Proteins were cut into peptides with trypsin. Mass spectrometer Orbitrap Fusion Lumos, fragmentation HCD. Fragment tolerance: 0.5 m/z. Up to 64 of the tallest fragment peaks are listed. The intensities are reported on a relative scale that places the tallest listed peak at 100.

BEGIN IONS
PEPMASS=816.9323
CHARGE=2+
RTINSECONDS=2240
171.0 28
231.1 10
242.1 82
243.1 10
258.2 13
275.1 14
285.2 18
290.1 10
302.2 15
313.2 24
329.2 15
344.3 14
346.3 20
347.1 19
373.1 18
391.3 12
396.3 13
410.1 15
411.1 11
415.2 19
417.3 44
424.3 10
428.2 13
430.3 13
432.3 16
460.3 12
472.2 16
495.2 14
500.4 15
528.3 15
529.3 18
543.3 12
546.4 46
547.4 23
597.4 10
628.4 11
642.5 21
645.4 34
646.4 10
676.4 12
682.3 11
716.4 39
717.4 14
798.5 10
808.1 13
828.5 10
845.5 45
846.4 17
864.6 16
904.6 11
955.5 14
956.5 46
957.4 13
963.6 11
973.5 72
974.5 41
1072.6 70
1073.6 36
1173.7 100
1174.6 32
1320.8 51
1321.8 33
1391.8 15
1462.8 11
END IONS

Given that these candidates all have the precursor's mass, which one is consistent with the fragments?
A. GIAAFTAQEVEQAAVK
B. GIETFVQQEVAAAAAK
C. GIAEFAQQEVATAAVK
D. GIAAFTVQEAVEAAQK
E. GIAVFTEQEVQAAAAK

Answer D: GIAAFTVQEAVEAAQK. Ion types: b and y; matched: 10 for A, 3 for B, 8 for C, 17 for D and 6 for E.

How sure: almost certain
Fragment matches: 275.1 (y(2)), 346.3 (y(3)), 417.3 (y(4)), 546.4 (y(5)), 645.4 (y(6)), 716.4 (y(7)), 845.5 (y(8)), 973.5 (y(9)), 1072.6 (y(10)), 1173.7 (y(11)), 1320.8 (y(12)), 1391.8 (y(13)), 1462.8 (y(14)), 171.0 (b(2)), 242.1 (b(3)), 313.2 (b(4)), 460.3 (b(5)), 258.2 (y(2)-NH3), 329.2 (y(3)-NH3), 528.3 (y(5)-H2O), 529.3 (y(5)-NH3), 628.4 (y(6)-NH3), 828.5 (y(8)-NH3), 955.5 (y(9)-H2O), 956.5 (y(9)-NH3), 543.3 (b(6)-H2O), 642.5 (b(7)-H2O), 285.2 (a(4)), 432.3 (a(5)), 808.1 (prec-H2O^2+), 646.4 (y(6) iso1), 717.4 (y(7) iso1), 846.4 (y(8) iso1), 957.4 (y(9)-NH3 iso1), 974.5 (y(9) iso1), 1073.6 (y(10) iso1), 1174.6 (y(11) iso1), 1321.8 (y(12) iso1)